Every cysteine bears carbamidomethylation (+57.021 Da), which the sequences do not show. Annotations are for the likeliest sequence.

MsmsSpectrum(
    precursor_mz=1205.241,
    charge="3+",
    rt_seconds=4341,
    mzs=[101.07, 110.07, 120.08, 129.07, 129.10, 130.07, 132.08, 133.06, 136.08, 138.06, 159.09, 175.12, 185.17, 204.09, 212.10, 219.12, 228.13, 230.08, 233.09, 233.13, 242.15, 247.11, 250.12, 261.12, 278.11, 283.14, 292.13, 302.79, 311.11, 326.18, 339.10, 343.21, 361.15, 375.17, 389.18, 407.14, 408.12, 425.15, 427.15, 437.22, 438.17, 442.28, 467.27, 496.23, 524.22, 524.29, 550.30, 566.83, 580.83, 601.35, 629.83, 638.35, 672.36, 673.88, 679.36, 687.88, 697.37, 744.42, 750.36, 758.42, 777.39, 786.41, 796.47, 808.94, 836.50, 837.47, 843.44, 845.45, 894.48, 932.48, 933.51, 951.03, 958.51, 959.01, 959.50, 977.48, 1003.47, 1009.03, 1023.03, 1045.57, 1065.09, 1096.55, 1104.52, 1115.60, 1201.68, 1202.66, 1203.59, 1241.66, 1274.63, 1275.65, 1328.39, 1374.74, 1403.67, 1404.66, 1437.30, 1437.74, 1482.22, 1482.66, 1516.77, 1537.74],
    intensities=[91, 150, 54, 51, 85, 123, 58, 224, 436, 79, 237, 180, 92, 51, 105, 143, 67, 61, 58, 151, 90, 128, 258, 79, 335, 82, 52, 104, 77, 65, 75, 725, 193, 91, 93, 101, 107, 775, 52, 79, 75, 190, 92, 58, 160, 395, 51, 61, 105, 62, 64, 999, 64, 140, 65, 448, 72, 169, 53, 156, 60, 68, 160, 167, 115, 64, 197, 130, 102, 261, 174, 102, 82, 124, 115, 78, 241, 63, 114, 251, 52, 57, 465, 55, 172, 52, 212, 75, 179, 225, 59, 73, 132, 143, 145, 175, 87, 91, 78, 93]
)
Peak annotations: 175.12 y1, 343.21 y3, 442.28 y4, 672.36 y6, 786.41 y7, 843.44 y8, 1003.47 y9, 1104.52 y10, 1203.59 y11, 1274.63 y12, 1403.67 y13, 1516.77 y14, 278.11 b2, 425.15 b3, 524.22 b4, 326.18 y3-17, 750.36 y14-17^2+, 361.15 b3-64, 407.14 b3-18, 408.12 b3-17, 250.12 a2, 496.23 a4, 375.17 internal M(ox)VQ, 437.22 internal IHDA, 101.07 imm(Q), 110.07 imm(H), 120.08 imm(F), 136.08 imm(Y)
Peptide call: NYM(ox)VQTEDQYIFIHDALLEAVTCGNTEVPAR (prob. 90%)
Calculated monoisotopic mass: 3612.6865 Da; Bonds covered: 15 of 30; Order not fixed by the main ion series: N1-Y2, Q5-L17, T26-E27, P29-A30

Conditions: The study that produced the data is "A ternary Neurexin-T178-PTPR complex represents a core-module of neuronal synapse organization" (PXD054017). Organisms in this study: Mus musculus and Rattus norvegicus. For digestion, trypsin was used. Which fragmentation method? HCD.